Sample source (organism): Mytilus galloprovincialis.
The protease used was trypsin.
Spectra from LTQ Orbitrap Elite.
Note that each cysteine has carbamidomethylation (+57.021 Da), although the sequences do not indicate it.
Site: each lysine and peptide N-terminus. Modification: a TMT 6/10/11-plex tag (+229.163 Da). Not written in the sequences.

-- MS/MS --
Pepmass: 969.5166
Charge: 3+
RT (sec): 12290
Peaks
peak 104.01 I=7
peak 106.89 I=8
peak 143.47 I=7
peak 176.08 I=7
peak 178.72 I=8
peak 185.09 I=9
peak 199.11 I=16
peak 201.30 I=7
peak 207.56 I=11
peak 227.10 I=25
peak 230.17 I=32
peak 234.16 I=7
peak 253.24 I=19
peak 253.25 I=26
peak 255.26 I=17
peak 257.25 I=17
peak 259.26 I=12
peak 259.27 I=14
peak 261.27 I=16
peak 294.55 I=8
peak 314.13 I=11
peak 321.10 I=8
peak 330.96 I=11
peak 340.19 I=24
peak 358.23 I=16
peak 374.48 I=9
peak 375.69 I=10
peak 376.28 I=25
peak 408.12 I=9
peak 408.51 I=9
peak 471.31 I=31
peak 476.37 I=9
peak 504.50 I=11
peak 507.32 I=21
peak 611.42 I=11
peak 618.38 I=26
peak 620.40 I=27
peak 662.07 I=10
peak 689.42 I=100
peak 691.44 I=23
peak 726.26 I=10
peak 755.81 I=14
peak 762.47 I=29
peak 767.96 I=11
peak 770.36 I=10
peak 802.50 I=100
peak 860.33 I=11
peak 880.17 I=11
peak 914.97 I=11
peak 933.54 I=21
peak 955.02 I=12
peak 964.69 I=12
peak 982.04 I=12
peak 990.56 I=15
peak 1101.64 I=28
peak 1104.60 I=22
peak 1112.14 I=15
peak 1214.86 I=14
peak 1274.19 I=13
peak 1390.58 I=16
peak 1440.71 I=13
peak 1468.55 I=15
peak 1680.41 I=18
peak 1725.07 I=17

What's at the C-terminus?
The residue is lysine (K).

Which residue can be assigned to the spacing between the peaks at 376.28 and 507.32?
It works out to 131.04, which fits methionine (M) (residue mass 131.04).

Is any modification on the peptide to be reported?
No modifications to list.

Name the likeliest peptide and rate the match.
QLFALMGNADEGELSPELAAIMK
Est. probability: 0.99

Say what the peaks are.
185.09 → internal-SP
199.11 → internal-PE-CO
227.10 → internal-PE
230.17 → tag ion
314.13 → internal-SPE
340.19 → internal-PEL
358.23 → b1
376.28 → y1
471.31 → b2
507.32 → y2
618.38 → b3
620.40 → y3
689.42 → b4
691.44 → y4
762.47 → y5
802.50 → b5
933.54 → b6
990.56 → b7
1101.64 → y8
1104.60 → b8

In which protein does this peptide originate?
Guanine nucleotide-binding protein G(i) subunit alpha (MGAL_10B063956, A0A8B6F3L5), residues 106 to 128.

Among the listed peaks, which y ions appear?
y1, y2, y3, y4, y5 and y8.

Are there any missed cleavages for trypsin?
Zero.

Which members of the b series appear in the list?
b1, b2, b3, b4, b5, b6, b7 and b8.